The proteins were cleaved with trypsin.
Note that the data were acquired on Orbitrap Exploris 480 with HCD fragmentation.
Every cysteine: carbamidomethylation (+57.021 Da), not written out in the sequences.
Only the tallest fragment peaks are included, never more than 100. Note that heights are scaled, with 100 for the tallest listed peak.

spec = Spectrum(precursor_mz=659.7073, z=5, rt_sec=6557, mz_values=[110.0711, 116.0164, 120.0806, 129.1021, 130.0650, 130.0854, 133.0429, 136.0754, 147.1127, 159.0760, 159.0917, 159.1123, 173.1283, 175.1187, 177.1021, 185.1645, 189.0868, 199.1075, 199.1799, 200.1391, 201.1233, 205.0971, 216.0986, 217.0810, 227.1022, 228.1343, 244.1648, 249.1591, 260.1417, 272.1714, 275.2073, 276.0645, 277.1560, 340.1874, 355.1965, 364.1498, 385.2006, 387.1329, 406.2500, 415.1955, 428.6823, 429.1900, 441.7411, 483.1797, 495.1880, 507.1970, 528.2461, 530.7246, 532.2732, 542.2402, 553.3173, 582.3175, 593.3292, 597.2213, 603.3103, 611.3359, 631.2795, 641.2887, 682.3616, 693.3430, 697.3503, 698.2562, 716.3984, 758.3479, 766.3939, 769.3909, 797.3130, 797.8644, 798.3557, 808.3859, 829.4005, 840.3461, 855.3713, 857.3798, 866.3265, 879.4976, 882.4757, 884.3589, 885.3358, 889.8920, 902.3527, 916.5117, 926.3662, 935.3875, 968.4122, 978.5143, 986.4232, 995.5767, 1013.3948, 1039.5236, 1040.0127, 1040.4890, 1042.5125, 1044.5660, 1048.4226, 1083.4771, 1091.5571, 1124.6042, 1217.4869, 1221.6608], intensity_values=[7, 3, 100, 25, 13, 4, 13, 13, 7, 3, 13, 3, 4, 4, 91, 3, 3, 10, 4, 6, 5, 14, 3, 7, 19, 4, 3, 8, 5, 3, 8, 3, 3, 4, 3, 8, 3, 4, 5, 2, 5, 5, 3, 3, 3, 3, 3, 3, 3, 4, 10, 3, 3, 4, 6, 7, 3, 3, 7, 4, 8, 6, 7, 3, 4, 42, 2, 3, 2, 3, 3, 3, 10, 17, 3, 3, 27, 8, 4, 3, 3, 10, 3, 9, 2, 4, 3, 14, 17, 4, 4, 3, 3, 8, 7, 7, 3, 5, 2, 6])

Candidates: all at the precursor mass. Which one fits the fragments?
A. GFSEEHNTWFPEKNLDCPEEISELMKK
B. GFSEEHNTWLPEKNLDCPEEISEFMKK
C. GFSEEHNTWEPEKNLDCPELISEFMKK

The peptide is GFSEEHNTWEPEKNLDCPELISEFMKK (C). Matched ions (b and y): 5 for A, 11 for B and 17 for C.

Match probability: 0.99
Assignments: imm(H) = 110.07; imm(F) = 120.08; y1-H2O = 129.10; y1-NH3 = 130.09; imm(C(cam)) = 133.04; y1 = 147.11; imm(W) = 159.09; internal-IS-CO = 173.13; a2 = 177.10; internal-SE-CO = 189.09; internal-EP-CO = 199.11; internal-NL-CO = 200.14; internal-IS = 201.12; b2 = 205.10; internal-NT = 216.10; internal-SE = 217.08; internal-EP = 227.10; internal-NL = 228.13; internal-MK = 260.14; y2 = 275.21; internal-DC = 276.06; internal-PEL = 340.19; internal-PEK = 355.20; internal-FSE = 364.15; y6²⁺ = 385.20; internal-CPE = 387.13; y3 = 406.25; y7²⁺ = 441.74; internal-SEFM = 495.19; y4 = 553.32; y10²⁺ = 611.34; y5 = 682.36; y17³⁺ = 693.34; internal-PEKNLD = 697.35; y6 = 769.39; y7 = 882.48; b8-H2O = 884.36; b8-NH3 = 885.34; b8 = 902.35; y17²⁺ = 1039.52; y9 = 1124.60; b10 = 1217.49; y10 = 1221.66